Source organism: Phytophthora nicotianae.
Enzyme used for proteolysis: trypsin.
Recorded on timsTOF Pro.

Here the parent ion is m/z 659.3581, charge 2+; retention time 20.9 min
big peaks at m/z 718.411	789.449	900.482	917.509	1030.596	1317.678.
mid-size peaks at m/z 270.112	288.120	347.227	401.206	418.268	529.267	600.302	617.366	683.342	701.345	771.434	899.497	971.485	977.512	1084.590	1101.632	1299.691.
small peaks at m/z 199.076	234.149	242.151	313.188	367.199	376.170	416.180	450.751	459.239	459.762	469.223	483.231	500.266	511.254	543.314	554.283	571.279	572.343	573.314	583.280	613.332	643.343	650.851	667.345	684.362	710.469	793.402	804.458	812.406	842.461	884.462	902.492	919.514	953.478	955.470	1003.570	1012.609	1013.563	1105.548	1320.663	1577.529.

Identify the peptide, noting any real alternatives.
1) DTALQATQAAISK (confidence 99%)

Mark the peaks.
199.076 [b2-H2O], 234.149 [y2], 242.151 [int(LQ)], 270.112 [b3-H2O], 288.120 [b3], 313.188 [int(ALQ)], 347.227 [y3], 401.206 [b4], 418.268 [y4], 450.751 [y9-NH3++], 511.254 [b5-H2O], 529.267 [b5], 583.280 [b6-NH3], 600.302 [b6], 617.366 [y6], 650.851 [p-NH3++], 683.342 [b7-H2O], 701.345 [b7], 718.411 [y7], 771.434 [y8-H2O], 789.449 [y8], 899.497 [y9-H2O], 900.482 [y9-NH3], 917.509 [y9], 953.478 [b10-H2O], 971.485 [b10], 1013.563 [y10-NH3], 1030.596 [y10], 1101.632 [y11]

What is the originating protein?
Coiled-coil domain-containing protein 40 (L915_04004, W2HDN9), residues 304 to 316; the same sequence is also encoded elsewhere (other genes: 4).

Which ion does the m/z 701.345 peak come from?
m/z: 701.345 | Ion: b7 | Description: the first 7 residues (DTALQAT), charge 1+